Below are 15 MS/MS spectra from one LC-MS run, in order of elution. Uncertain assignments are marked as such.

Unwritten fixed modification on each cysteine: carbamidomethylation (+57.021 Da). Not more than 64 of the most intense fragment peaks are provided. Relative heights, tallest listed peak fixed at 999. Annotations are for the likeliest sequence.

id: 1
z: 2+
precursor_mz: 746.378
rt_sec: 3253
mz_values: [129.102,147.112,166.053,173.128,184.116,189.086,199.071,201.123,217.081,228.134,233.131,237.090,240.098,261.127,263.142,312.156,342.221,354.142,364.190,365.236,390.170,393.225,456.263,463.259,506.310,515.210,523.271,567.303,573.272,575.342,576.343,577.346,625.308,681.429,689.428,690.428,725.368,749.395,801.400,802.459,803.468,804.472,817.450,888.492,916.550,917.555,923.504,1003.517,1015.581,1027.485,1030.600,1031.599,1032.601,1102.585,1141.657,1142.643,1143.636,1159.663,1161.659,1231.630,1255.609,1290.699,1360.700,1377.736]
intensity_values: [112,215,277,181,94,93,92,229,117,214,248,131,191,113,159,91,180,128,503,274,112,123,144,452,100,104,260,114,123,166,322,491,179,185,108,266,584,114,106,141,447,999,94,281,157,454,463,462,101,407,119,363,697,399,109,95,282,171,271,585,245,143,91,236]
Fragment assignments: y7 (817.450); y8 (888.492); y9 (1003.517); y10 (1102.585); y11 (1231.630); b2 (261.127); b3 (390.170); a2 (233.131)
Possible peptides:
* M(+15.99)IEVDATNLVNTR (medium, 80%)
Observed mass: 1490.741 Da

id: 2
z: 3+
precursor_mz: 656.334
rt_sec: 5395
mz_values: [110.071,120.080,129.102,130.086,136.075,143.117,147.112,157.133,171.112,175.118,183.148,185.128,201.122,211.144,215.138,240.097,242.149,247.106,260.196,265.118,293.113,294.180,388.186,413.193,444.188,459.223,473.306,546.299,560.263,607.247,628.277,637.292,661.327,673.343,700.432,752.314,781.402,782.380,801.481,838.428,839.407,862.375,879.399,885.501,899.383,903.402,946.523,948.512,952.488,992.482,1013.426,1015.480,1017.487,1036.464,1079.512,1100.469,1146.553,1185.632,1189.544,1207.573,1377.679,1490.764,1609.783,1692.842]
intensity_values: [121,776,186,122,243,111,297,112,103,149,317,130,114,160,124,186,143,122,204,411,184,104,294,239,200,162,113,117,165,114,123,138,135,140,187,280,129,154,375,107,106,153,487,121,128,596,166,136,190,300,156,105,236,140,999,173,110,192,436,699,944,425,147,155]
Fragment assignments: y1 (175.118); y4 (546.299); y5 (661.327); y6 (879.399); y7 (992.482); y8 (1079.512); y9 (1207.573); y11 (1377.679); y12 (1490.764); y13^2 (781.402); b2 (293.113); y6-NH3 (862.375); b3-H2O (388.186); b4-H2O (459.223); a2 (265.118); internal-LG-CO (143.117); internal-LA-CO (157.133); internal-LG (171.112); internal-LA (185.128); internal-SI (201.122); internal-LQ (242.149); imm(Y) (136.075)
Possible peptides:
* EYLALGLQSIW(+31.99)DENKR (fairly high, 90%)
Modified residues: dioxidation on W11; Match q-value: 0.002; Observed mass: 1965.980 Da; Residues the ladder does not order: E1-Y2, G6-L7, E13-K15

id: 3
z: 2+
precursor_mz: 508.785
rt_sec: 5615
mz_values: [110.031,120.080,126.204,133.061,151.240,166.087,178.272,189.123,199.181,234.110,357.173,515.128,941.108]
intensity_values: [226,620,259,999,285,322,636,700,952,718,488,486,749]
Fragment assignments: y1 (133.061); y2 (234.110); b3 (357.173)
Possible peptides:
* DQLITVITN (low, 60%)
Observed mass: 1015.555 Da

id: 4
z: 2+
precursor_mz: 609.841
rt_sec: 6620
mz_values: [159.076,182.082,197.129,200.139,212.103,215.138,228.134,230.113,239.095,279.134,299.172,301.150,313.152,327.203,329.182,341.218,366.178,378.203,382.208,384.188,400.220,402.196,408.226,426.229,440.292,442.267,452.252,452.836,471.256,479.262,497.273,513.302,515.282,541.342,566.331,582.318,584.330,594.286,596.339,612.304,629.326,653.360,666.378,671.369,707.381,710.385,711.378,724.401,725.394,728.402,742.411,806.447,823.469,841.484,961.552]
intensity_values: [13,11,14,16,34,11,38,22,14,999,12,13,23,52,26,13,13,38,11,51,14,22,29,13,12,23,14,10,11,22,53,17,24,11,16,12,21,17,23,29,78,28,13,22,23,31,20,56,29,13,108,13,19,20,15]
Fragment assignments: y1 (182.082); y2 (279.134); y3 (378.203); b2 (159.076); b3 (230.113); b4 (301.150); b5 (402.196); b6 (515.282); b7 (629.326); b8 (742.411); b9 (841.484); b3-H2O (212.103); b5-H2O (384.188); b6-H2O (497.273); b7-NH3 (612.304); b8-H2O (724.401); b9-H2O (823.469); internal-VP (197.129); internal-IN-CO (200.139); internal-TI (215.138); internal-IN (228.134); internal-NIV (327.203); internal-TIN (329.182); internal-INI (341.218); internal-ATIN (400.220); internal-TINI (442.267)
Possible peptides:
* ASAATINIVVPY (high, 99%)
Modified residues: none; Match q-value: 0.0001; Observed mass: 1217.667 Da; Residues the ladder does not order: A1-S2

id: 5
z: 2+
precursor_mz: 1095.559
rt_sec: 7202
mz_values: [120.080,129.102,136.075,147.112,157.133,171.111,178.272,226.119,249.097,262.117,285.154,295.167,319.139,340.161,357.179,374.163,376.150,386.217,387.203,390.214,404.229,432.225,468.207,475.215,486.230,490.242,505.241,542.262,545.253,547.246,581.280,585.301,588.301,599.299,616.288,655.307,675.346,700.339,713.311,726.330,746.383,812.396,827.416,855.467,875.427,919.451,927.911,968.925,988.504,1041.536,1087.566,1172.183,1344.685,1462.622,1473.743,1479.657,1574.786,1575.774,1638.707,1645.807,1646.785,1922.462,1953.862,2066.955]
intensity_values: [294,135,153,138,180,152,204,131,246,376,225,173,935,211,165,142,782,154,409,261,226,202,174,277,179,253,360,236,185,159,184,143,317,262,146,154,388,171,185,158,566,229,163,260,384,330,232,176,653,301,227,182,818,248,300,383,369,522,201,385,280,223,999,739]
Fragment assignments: y1 (147.112); y3 (390.214); y4 (505.241); y5 (675.346); y6 (746.383); y7 (875.427); y8 (988.504); y9 (1087.566); y12 (1344.685); y13 (1473.743); y14 (1574.786); y15 (1645.807); b2 (262.117); b3 (319.139); b4 (432.225); y1-H2O (129.102); a4 (404.229); internal-NGI (285.154); internal-AK(+42.01)D (357.179); imm(F) (120.080)
Possible peptides:
* FNGILATEGAEVLEAK(+42.01)DWGK (fairly high, 90%)
Modified residues: acetylation on K16; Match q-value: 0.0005; Observed mass: 2189.103 Da; Residues the ladder does not order: F1-N2, G9-E11, W18-G19

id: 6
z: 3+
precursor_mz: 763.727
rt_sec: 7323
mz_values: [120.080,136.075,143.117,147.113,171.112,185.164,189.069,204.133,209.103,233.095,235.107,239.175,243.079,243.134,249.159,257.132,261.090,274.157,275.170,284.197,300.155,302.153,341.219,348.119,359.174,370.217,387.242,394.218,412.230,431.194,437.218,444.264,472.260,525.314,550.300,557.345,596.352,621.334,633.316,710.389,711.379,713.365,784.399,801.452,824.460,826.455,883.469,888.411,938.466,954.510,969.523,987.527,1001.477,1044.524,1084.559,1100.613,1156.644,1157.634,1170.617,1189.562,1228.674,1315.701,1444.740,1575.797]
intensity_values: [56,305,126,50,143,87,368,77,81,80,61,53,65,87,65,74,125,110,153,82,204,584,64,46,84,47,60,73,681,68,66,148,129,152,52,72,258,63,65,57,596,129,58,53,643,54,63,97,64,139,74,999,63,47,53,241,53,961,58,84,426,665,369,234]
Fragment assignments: y1 (147.113); y2 (204.133); y3 (275.170); y4 (412.230); y5 (525.314); y6 (596.352); y7 (711.379); y8 (824.460); y9 (987.527); y10 (1100.613); y11 (1157.634); y12 (1228.674); y13 (1315.701); y14 (1444.740); y15 (1575.797); b2 (189.069); b3 (302.153); b5 (472.260); b12 (1189.562); y4-H2O (394.218); a3 (274.157); a5 (444.264); internal-GI-CO (143.117); internal-GI (171.112); internal-HA (209.103); internal-EM-CO (233.095); internal-EM-H2O (243.079); internal-IE (243.134); internal-EM (261.090); internal-GIL (284.197); internal-GIE (300.155); internal-GILG (341.219); internal-GIEM (431.194); internal-N(+0.98)AIH (437.218); imm(Y) (136.075)
Possible peptides:
* MGILGIEMESAGLYLN(+0.98)AIHAGK (high, 99%)
Modified residues: deamidation on N16; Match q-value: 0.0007; Observed mass: 2288.159 Da; Residues the ladder does not order: M1-G2, L4-G5, I6-E7

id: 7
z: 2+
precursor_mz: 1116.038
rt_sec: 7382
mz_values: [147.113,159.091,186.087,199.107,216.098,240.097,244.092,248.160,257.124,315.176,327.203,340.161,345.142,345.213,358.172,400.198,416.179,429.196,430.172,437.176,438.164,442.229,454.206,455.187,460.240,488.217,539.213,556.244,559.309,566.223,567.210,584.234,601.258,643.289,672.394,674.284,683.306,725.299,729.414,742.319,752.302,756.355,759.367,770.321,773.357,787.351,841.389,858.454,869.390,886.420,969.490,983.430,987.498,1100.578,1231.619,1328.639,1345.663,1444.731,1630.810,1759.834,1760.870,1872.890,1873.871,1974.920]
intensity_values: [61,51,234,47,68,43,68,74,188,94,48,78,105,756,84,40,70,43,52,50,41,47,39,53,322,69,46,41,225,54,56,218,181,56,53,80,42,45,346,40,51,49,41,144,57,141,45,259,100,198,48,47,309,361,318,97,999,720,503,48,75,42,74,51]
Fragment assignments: y1 (147.113); y2 (248.160); y3 (345.213); y4 (460.240); y5 (559.309); y6 (672.394); y7 (729.414); y8 (858.454); y9 (987.498); y10 (1100.578); y11 (1231.619); y12 (1345.663); y13 (1444.731); y14 (1630.810); b2 (186.087); b3 (257.124); b4 (358.172); b6 (601.258); y3-H2O (327.203); y4-H2O (442.229); y9-H2O (969.490); y12-NH3 (1328.639); b3-NH3 (240.097); b4-H2O (340.161); b5-H2O (454.206); b5-NH3 (455.187); b6-NH3 (584.234); b9-NH3 (983.430); internal-PT (199.107); internal-TN (216.098); internal-NE (244.092); internal-TNE (345.142); internal-WVN (400.198); internal-ATNE (416.179); internal-LEEG (429.196); internal-NEW (430.172); internal-NMLE (488.217); imm(W) (159.091)
Possible peptides:
* NAATNEWVNMLEEGIVDPTK (high, 99%)
Modified residues: none; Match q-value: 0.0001; Observed mass: 2230.061 Da; Residues the ladder does not order: N1-A2, N5-E6

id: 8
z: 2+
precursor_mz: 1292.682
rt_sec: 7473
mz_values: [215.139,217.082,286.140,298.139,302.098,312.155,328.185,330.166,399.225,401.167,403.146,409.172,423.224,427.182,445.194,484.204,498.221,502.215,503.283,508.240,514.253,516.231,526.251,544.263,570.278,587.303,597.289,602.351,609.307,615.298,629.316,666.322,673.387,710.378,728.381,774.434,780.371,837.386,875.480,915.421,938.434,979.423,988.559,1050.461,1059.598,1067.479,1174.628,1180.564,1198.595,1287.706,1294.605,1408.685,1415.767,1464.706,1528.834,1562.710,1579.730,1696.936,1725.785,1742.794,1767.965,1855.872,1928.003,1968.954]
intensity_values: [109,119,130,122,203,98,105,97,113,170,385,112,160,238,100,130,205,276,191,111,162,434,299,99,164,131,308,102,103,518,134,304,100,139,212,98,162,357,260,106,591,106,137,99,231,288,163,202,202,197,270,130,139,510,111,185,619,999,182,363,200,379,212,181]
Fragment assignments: y4 (503.283); y5 (602.351); y6 (673.387); y7 (774.434); y8 (875.480); y9 (988.559); y10 (1059.598); y11 (1174.628); y12 (1287.706); y13 (1415.767); y14 (1528.834); y16 (1696.936); y17 (1767.965); y18 (1928.003); b4 (445.194); b5 (544.263); b4-H2O (427.182); b5-H2O (526.251); a3 (330.166); internal-VK(+42.01)E (399.225)
Possible peptides:
* EVESVICAPAIQLDALTTAVK(+42.01)EGK (low, 50%)
* EVESVICAPAIQLDALTTAVKEGK(+42.01) (low, 40%)
Positional isomers that this scan does not fully resolve.
Observed mass: 2583.349 Da

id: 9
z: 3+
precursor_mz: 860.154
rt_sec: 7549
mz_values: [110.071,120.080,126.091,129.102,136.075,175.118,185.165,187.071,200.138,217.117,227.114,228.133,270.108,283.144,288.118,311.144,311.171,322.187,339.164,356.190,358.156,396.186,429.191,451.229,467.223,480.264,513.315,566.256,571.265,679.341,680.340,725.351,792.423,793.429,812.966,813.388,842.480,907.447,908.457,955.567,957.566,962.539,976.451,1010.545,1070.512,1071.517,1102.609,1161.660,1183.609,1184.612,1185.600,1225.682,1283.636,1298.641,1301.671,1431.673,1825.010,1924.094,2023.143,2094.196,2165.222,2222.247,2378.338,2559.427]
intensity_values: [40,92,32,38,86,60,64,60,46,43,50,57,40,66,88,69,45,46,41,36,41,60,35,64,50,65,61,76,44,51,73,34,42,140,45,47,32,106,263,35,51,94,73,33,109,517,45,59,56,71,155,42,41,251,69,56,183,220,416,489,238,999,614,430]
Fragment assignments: y1 (175.118); y5 (513.315); y8 (842.480); y9 (955.567); y15^2 (812.966); y17 (1825.010); y18 (1924.094); y18^2 (962.539); y19 (2023.143); y20 (2094.196); y21 (2165.222); y22 (2222.247); y24 (2378.338); b4 (356.190); y22-H2O^2 (1102.609); b4-NH3 (339.164); b5-NH3 (396.186); b6-NH3 (467.223); internal-AGV (228.133)
Possible peptides:
* QAGVGAAVVAELSERAILSLEAPIGR isolated at M+1 (fairly high, 90%)
Modified residues: none; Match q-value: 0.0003; Observed mass: 2577.440 Da (M+1 peak); Residues the ladder does not order: Q1-A2, G3-V4, A10-E11, L12-I17, S19-E21, A22-G25

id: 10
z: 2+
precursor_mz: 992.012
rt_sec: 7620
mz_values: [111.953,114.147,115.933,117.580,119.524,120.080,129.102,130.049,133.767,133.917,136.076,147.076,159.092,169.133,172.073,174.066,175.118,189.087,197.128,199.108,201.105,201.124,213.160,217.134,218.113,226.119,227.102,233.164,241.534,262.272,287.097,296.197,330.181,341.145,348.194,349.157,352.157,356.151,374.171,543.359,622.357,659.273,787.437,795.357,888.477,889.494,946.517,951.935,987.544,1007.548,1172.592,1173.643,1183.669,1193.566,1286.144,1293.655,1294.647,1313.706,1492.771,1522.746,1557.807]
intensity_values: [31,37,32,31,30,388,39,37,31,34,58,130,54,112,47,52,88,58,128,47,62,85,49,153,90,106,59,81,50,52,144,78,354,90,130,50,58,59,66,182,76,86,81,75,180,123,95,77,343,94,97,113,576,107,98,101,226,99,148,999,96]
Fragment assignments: y6 (622.357); y12 (1294.647); y14 (1522.746); b2 (201.124); b3 (348.194); y1-H2O (129.102); y9-NH3 (946.517); b3-H2O (330.181); internal-PMTDDV (659.273); imm(F) (120.080)
Possible peptides:
* ISFIPMTDDVELSLAGFK (medium, 70%)
Observed mass: 1982.009 Da

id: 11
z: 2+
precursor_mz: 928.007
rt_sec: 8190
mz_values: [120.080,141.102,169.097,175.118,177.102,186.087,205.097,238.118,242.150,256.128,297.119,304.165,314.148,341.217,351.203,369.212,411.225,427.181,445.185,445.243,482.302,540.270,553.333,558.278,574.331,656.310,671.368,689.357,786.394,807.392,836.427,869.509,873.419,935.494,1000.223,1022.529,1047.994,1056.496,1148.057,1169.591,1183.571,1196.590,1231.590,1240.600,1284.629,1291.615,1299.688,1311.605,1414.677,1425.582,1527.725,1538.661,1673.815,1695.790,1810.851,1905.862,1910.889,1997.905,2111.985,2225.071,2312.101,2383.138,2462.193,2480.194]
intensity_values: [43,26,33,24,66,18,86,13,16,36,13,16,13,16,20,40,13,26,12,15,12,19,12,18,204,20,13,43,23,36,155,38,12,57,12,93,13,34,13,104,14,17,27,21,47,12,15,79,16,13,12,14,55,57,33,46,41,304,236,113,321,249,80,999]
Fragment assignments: y4 (445.243); y8 (869.509); b4 (445.185); b5 (558.278); b6 (671.368); b7 (786.394); y2-H2O (242.150); b4-H2O (427.181); b5-H2O (540.270)
Possible peptides:
* ESLDLIDLSPITIQGQL (fairly high, 85%)
Modified residues: none; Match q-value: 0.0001; Observed mass: 1853.999 Da; Residues the ladder does not order: E1-D4, L8-S9, P10-I13, Q14-L17

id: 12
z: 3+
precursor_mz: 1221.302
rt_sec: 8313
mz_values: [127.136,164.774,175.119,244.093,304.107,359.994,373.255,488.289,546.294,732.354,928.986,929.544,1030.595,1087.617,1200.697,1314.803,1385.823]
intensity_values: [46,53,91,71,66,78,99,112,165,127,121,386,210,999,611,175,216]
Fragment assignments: y1 (175.119); y3 (373.255); y4 (488.289); y9 (929.544); y10 (1030.595); y11 (1087.617); y12 (1200.697); b5 (546.294); internal-NE (244.093)
Possible peptides:
* IATPYPTYNTLDEVNELDDIAIIGTGLASLDVVR (low, 60%)
Observed mass: 3660.884 Da

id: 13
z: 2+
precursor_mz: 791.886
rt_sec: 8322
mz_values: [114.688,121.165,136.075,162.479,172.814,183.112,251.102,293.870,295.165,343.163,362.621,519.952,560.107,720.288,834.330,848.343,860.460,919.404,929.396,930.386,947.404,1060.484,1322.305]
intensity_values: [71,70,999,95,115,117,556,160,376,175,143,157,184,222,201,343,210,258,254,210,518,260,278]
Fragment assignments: y2 (295.165); b4 (343.163); b7 (720.288); b8 (848.343); b9 (947.404); b10 (1060.484); b9-H2O (929.396); b9-NH3 (930.386); imm(Y) (136.075)
Possible peptides:
* LGGDDFDQVIIDYL (fairly high, 90%)
Modified residues: none; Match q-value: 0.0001; Observed mass: 1581.757 Da; Residues the ladder does not order: L1-D4, D5-D7, I11-D12, Y13-L14

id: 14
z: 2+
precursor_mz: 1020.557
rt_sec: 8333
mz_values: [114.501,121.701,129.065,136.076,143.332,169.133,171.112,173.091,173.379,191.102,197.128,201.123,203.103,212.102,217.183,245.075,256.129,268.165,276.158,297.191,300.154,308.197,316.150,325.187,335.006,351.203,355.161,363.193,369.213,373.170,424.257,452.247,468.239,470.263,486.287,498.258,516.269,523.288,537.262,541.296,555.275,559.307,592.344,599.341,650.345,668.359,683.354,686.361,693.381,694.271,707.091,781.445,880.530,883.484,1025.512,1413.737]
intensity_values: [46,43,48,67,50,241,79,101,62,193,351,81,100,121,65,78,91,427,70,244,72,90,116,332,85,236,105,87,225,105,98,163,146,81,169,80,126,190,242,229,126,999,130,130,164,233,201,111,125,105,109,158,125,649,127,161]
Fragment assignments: y2 (191.102); y6 (559.307); y10 (883.484); b2 (171.112); b4 (373.170); b6 (599.341); y2-H2O (173.091); y6-H2O (541.296); b4-H2O (355.161); b5-H2O (468.239); b7-H2O (668.359); b8-H2O (781.445); internal-PGG (212.102); internal-GIP (268.165); internal-LDS (316.150); internal-PGGI (325.187); internal-PVAT (369.213)
Possible peptides:
* GLDSLLSIVQMPGGIPVATTA (low, 45%)
* GIDSLLSIVQMPGGIPVATTA (low, 45%)
The sequence fits with Ile and with Leu.
Observed mass: 2039.099 Da

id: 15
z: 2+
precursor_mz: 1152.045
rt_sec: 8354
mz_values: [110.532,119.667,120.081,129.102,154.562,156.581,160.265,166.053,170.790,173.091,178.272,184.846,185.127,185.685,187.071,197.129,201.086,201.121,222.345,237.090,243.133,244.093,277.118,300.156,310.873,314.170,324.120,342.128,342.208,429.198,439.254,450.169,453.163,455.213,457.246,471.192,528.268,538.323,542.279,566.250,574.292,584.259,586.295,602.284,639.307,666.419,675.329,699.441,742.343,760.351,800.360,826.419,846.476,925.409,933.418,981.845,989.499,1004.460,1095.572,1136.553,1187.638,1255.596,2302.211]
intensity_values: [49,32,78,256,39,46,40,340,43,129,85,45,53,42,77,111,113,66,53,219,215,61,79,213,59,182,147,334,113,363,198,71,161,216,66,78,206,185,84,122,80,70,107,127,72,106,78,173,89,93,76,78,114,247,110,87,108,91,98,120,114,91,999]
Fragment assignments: y1 (166.053); y2 (237.090); y3 (324.120); y4 (471.192); y8 (925.409); b2 (201.086); b3 (314.170); b5 (542.279); b8 (826.419); b9 (989.499); b10 (1136.553); a2 (173.091); internal-PED (342.128); internal-PEDL (455.213); internal-PEDLF (602.284); imm(F) (120.081)
Possible peptides:
* AELIDQVGYFIEPEDLFSAM(+15.99) (high, 99%)
Modified residues: oxidation on M20; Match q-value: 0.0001; Observed mass: 2302.075 Da; Residues the ladder does not order: A1-E2, I4-D5, Q6-G8, I11-E12, P13-L16

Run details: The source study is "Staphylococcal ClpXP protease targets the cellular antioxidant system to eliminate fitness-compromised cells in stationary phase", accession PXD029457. Organism(s): Staphylococcus aureus. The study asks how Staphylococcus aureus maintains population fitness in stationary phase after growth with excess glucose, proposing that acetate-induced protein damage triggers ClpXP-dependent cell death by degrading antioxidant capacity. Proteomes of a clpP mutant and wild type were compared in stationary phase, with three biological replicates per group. Protease: trypsin. Spectra were acquired on Orbitrap Fusion Lumos.